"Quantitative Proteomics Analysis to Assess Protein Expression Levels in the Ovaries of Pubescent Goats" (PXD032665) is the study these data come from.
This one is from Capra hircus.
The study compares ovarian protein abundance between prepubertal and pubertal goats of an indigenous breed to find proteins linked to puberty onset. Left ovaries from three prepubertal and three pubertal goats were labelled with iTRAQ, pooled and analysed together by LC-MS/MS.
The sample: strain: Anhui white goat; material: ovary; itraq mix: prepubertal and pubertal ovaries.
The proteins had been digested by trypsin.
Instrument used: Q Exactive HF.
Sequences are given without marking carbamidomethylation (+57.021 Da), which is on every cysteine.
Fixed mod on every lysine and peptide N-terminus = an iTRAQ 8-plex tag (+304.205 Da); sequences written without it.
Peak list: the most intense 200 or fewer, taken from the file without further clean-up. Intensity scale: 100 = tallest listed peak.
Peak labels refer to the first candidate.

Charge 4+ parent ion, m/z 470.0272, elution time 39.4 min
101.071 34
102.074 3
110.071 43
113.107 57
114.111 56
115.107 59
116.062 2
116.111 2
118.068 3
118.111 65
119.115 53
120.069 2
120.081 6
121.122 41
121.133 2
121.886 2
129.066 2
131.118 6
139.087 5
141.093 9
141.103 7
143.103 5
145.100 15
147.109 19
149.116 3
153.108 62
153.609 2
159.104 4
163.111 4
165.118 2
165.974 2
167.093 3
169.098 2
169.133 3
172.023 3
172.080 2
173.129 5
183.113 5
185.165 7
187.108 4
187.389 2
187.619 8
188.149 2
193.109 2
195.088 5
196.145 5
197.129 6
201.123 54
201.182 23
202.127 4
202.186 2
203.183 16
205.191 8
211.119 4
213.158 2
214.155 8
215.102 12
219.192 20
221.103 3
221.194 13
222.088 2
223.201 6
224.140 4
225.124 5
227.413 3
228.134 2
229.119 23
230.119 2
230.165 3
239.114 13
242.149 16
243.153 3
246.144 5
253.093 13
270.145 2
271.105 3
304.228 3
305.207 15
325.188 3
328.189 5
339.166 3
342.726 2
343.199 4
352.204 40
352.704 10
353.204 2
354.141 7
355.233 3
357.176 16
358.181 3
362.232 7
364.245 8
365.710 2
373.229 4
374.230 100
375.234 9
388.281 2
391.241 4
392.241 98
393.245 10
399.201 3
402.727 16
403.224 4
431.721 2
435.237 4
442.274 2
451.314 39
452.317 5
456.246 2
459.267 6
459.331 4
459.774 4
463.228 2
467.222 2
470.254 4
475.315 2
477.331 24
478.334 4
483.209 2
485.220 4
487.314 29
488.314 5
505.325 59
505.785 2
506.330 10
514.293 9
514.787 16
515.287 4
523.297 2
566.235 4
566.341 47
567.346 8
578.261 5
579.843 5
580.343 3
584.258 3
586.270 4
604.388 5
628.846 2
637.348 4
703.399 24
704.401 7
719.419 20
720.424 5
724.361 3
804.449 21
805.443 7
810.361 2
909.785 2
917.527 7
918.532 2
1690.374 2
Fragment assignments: y1 451.314 | y2 566.341 | y3 703.399 | y3(2+) 352.204 | y4 804.449 | y4(2+) 402.727 | y5 917.527 | y5(2+) 459.267 | y6(2+) 523.297 | y7(2+) 579.843 | y8(2+) 637.348 | b1 392.241 | b2 505.325 | b3 604.388 | b4 719.419 | y6-H2O(2+) 514.293 | y6-NH3(2+) 514.787 | y8-NH3(2+) 628.846 | b2-H2O 487.314 | a1 364.245 | a2 477.331 | LV-CO internal 185.165 | VD-CO internal 187.108 | DL-CO internal 201.123 | TH-CO internal 211.119 | LV internal 213.158 | LQ-CO internal 214.155 | VD internal 215.102 | TH-H2O internal 221.103 | DL internal 229.119 | TH internal 239.114 | LQ internal 242.149 | HN[Deamidated] internal 253.093 | THN[Deamidated] internal 354.141 | LQL internal 355.233 | DLQ internal 357.176 | VDLQ internal 456.246 | LTHN[Deamidated] internal 467.222 | DLQL internal 470.254 | immonium Q 101.071 | immonium H 110.071 | reporter 113.107 | reporter 114.111 | reporter 115.107 | reporter 116.111 | reporter 118.111 | reporter 119.115 | reporter 121.122 | immonium Q+i 102.074 | DL-CO internal+i 202.127 | LQ internal+i 243.153 | y3(2+)+i 352.704 | y3(2+)+2i 353.204 | DLQ internal+i 358.181 | b1+i 393.245 | y4(2+)+i 403.224 | y1+i 452.317 | a2+i 478.334 | b2-H2O+i 488.314 | b2+i 506.330 | y6-NH3(2+)+i 515.287 | y2+i 567.346 | y7(2+)+i 580.343 | y3+i 704.401 | b4+i 720.424 | y5+i 918.532
Best candidate: SLVDLQLTHN[Deamidated]K - 0.99
Elemental formula: C69[13C]14H141N21[15N]2O25
Monoisotopic mass: 1876.0879 Da
Precursor mass error: -4.4 ppm
Explained intensity: 68%
Backbone bonds with an ion: 10 of 10
Order not shown by the fragments: none